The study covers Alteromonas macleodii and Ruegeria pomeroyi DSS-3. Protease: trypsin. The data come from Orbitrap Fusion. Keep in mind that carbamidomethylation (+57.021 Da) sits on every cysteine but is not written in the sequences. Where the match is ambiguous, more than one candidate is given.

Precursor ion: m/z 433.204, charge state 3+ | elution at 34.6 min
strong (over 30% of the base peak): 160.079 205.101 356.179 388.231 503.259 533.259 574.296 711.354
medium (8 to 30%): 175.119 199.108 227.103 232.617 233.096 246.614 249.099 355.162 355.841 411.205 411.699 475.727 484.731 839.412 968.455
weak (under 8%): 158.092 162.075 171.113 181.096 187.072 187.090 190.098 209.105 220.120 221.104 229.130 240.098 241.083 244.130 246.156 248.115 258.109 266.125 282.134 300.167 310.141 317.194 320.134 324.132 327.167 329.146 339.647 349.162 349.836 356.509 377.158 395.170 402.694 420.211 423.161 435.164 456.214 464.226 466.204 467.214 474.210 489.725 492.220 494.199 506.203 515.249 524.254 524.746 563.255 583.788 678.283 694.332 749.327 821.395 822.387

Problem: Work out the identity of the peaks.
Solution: 175.119 [y1], 246.156 [y2], 317.194 [y3], 388.231 [y4], 503.259 [y5], 574.296 [y6], 711.354 [y7], 356.179 [y7^2+], 839.412 [y8], 420.211 [y8^2+], 968.455 [y9], 484.731 [y9^2+], 533.259 [y10^2+], 355.841 [y10^3+], 583.788 [y11^2+], 233.096 [b2], 158.092 [y1-17], 229.130 [y2-17], 300.167 [y3-17], 694.332 [y7-17], 821.395 [y8-18], 822.387 [y8-17], 411.205 [y8-18^2+], 411.699 [y8-17^2+], 475.727 [y9-18^2+], 524.254 [y10-18^2+], 524.746 [y10-17^2+], 205.101 [a2], 171.113 [internal TP-28], 181.096 [internal TP-18], 187.072 [internal AD], 199.108 [internal TP], 209.105 [internal HA], 227.103 [internal PE], 240.098 [internal EQ-18], 258.109 [internal EQ], 266.125 [internal QH], 324.132 [internal HAD], 329.146 [internal ADAA], 355.162 [internal PEQ], 377.158 [internal EQH-18], 395.170 [internal EQH], 466.204 [internal EQHA], 492.220 [internal PEQH], 563.255 [internal PEQHA], 678.283 [internal PEQHAD]

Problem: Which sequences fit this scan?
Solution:
#1 MTPEQHADAAAR (confidence 0.99)